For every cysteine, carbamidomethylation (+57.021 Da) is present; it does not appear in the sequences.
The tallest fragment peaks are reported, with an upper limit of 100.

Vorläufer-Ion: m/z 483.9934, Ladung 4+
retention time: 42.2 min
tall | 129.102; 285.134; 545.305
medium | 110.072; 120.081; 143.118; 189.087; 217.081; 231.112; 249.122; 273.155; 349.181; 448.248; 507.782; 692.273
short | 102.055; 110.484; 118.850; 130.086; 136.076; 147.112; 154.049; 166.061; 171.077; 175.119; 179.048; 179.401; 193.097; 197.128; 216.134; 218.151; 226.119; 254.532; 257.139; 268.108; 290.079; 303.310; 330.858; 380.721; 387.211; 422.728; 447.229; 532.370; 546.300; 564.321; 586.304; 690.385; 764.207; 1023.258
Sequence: FHFSDKPQADSKPVSSR
Probability correct: 90%
Not ruled out: -
Modifications: none
Formula: C85H129N25O27
Monoisotopic mass: 1931.9490 Da
Precursor error: -2.3 ppm
Backbone bonds with an ion: 8 of 16
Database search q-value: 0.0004
Protein: Bromodomain adjacent to zinc finger domain protein 1A (Baz1a, O88379)
Position in protein: 943-959
Taxon: Mus musculus
Neutral mass: 1931.944 Da
Residues whose order the peaks leave open: F3-K6, P7-D10, S11-K12
Peak annotations:
b2	285.13
y5	545.31
immonium F	120.08
immonium H	110.07
y5++	273.16
y3	349.18
y4	448.25
y7++	380.72
a2	257.14
y11++	586.30
y16++++	447.23
y1	175.12

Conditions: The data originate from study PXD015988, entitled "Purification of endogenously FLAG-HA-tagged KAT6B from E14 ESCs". The specimen is from Mus musculus. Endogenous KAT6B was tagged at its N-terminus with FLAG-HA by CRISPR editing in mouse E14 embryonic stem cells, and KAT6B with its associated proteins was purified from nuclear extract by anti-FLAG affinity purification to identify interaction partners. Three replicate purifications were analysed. Sample conditions: strain: E14 embryonic stem cells; material: nuclear extract; genotype: endogenous N-terminal FLAG-HA-tagged Kat6b; treatment: FLAG affinity purification, bait KAT6B; extract: anti-FLAG pull-down eluate, in-gel trypsin digest. The protease used was trypsin. The fragmentation method was HCD, and the measurements were made on Orbitrap Fusion Lumos.